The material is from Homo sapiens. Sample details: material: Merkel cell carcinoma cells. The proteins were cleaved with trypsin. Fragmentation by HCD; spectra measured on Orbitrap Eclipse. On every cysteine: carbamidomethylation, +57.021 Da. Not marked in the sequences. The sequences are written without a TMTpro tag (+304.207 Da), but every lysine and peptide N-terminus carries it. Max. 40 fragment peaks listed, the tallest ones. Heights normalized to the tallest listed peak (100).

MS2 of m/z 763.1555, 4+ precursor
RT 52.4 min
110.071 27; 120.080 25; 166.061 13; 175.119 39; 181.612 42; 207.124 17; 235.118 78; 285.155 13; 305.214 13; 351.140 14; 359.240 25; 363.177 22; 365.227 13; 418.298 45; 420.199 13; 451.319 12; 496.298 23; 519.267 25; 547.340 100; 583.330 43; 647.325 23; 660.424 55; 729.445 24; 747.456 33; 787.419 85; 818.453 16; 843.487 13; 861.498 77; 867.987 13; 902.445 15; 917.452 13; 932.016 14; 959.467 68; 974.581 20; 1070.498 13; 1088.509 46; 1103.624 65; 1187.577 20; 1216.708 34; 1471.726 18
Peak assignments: y1 +R (175.119) | y3 +AI (359.240) | y4 +H (496.298) | y5 +S (583.330) | y7 +GF (787.419) | y8 +D (902.445) | y9 +G (959.467) | y10 +E (1088.509) | y11 +V (1187.577) | y14 +GVQ (1471.726) | y17++ +PHQ (917.452) | b1 +L (418.298) | b2 +E (547.340) | b3 +L (660.424) | b4 +S (747.456) | b5 +N (861.498) | b6 +L (974.581) | b7 +E (1103.624) | b8 +I (1216.708) | b12++ (818.453) | b13++ +V (867.987) | b14++ +Q (932.016) | y10-H2O (1070.498) | b4-H2O (729.445) | b5-H2O (843.487) | internal PH-CO (207.124) | internal PH (235.118) | internal QGV (285.155) | internal PHQ (363.177) | internal PHQG (420.199) | internal PHQGV (519.267) | internal PHQGVQ (647.325) | imm. H (110.071) | imm. F (120.080) | intact tag (305.214)
Proposed peptide: LELSNLEIPHQGVQVEGDGFSHAIR (very high)
Mods: only the fixed ones
Precursor error: -0.8 ppm
Bonds covered: 20 of 24
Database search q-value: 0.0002
Taxon: Homo sapiens
Precursor neutral mass: 3048.593 Da
Residues the ladder does not order: P9-Q11, G19-F20, A23-I24